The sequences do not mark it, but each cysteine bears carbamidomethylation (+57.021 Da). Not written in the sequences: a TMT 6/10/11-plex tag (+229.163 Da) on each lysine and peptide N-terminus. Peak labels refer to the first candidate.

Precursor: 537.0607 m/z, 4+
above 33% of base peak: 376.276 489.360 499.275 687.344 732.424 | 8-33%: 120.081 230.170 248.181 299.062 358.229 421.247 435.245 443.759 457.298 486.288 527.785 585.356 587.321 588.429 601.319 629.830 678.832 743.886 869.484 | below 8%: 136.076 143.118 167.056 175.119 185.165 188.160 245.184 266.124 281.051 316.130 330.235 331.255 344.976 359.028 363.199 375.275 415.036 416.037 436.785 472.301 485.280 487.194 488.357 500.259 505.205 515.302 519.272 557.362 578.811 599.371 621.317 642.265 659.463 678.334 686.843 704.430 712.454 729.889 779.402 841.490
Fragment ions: 376.276 y1 | 489.360 y2 | 245.184 y2²⁺ | 588.429 y3 | 659.463 y4 | 330.235 y4²⁺ | 358.229 b1 | 457.298 b2 | 585.356 b3 | 732.424 b4 | 869.484 b5 | 435.245 b5²⁺ | 499.275 b6²⁺ | 527.785 b7²⁺ | 601.319 b8²⁺ | 629.830 b9²⁺ | 687.344 b10²⁺ | 743.886 b11²⁺ | 779.402 b12²⁺ | 519.272 b7-NH3²⁺ | 621.317 b9-NH3²⁺ | 678.334 b10-H2O²⁺ | 678.832 b10-NH3²⁺ | 557.362 a3 | 704.430 a4 | 841.490 a5 | 266.124 int HQ | 120.081 imm(F) | 230.170 tag ion
Suggested sequence: QVQFHQGFGDLAVLK
Confidence: near certain, 99%
Other candidates: n/a
Modifications: only the fixed ones
Molecular formula: C94[13C]8H159N23[15N]2O25
Monoisotopic mass: 2144.2148 Da
Precursor error: -0.5 ppm
Protein: Unconventional myosin-Ie (MYO1E, Q12965)
Position in protein: 896-910
Residues the ladder does not order: none

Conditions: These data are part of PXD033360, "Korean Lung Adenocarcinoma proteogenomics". The sample was prepared from Homo sapiens. Recorded for this sample: material: lung tissue; clinical group: never-smoker lung adenocarcinoma without EGFR or ALK alteration; extract: tryptic peptides, high-pH reversed-phase fraction, global proteome; fraction: 12. Cleaved with trypsin. Instrument: Q Exactive (fragmentation by HCD).